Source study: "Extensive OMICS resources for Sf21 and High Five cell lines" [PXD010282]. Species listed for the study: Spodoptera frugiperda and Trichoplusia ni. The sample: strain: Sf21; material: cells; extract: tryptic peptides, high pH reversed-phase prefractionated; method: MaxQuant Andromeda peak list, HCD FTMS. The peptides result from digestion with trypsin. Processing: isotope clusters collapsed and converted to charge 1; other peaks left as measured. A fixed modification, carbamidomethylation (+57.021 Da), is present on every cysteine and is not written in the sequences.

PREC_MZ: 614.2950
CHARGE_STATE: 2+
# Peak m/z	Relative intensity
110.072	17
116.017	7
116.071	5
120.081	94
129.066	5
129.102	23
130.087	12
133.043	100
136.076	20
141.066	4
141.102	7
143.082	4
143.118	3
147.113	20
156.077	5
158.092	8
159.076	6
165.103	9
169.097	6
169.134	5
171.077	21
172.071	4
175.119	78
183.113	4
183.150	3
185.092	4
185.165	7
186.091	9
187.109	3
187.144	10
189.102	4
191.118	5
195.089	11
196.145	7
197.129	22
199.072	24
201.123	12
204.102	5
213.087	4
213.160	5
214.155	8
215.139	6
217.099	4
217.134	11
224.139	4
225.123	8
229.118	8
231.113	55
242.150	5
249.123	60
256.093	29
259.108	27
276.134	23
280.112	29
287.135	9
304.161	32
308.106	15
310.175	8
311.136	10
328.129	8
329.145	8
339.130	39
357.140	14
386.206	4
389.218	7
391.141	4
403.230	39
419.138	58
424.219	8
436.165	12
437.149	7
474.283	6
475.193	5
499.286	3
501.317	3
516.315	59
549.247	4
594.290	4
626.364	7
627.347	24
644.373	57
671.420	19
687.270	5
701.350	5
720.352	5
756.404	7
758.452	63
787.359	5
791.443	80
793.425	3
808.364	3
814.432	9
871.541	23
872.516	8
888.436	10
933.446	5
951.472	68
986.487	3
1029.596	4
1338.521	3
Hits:
1. EFCFQLVER	secure, 99%
PTMs: only the fixed ones
Precursor error: +0.0 ppm
Explained intensity: 57%
Bonds covered: 7 of 8
Precursor neutral mass: 1226.575 Da
Residues the ladder does not order: E1-F2
Identified fragments: y1 at 175.119 | y2 at 304.161 | y3 at 403.230 | y4 at 516.315 | y5 at 644.373 | y6 at 791.443 | y7 at 951.472 | b3 at 437.149 | y1-NH3 at 158.092 | y2-NH3 at 287.135 | y3-NH3 at 386.206 | y4-NH3 at 499.286 | y5-H2O at 626.364 | y5-NH3 at 627.347 | b2-H2O at 259.108 | b3-H2O at 419.138 | a2 at 249.123 | internal LV-CO at 185.165 | internal VE-CO at 201.123 | internal LV at 213.160 | internal QL-CO at 214.155 | internal VE at 229.118 | internal QL at 242.150 | internal FQ at 276.134 | internal FC-CO at 280.112 | internal FC at 308.106 | internal FQL at 389.218 | internal CFQ at 436.165 | internal CFQL at 549.247 | imm(F) at 120.081 | imm(C(cam)) at 133.043